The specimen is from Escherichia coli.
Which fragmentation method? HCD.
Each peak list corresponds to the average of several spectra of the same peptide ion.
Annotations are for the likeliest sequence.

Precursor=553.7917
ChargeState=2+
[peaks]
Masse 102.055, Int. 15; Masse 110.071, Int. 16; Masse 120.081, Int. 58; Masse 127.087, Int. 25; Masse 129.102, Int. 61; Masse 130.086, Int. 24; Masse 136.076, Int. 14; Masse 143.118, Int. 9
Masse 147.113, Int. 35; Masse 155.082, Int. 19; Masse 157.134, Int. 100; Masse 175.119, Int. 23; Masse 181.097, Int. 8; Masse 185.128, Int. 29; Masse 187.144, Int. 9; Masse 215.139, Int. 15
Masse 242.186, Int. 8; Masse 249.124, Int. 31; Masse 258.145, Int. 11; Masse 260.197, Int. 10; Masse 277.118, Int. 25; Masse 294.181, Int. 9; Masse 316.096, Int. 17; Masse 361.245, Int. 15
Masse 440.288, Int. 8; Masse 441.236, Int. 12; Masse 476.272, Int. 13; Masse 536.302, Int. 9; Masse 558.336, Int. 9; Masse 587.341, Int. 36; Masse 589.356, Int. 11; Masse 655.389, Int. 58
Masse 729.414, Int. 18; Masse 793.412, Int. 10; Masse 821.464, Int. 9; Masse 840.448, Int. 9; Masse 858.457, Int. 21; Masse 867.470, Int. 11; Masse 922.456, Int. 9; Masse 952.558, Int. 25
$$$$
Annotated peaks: 147.113: y1 +K, 260.197: y2 +L, 361.245: y3 +T, 476.272: y4 +D, 589.356: y5 +L, 793.412: y7 +GM(ox), 922.456: y8 +E, 185.128: b2 +AL, 129.102: y1-H2O, 130.086: y1-NH3, 242.186: y2-H2O, 729.414: y7-CH4SO, 858.457: y8-CH4SO, 157.134: a2, 102.055: imm E
Peptide: ALEGM(ox)LDTLK [99%]
Mods: oxidation on M5; Calculated monoisotopic mass: 1105.5689 Da; Share of listed intensity explained: 44%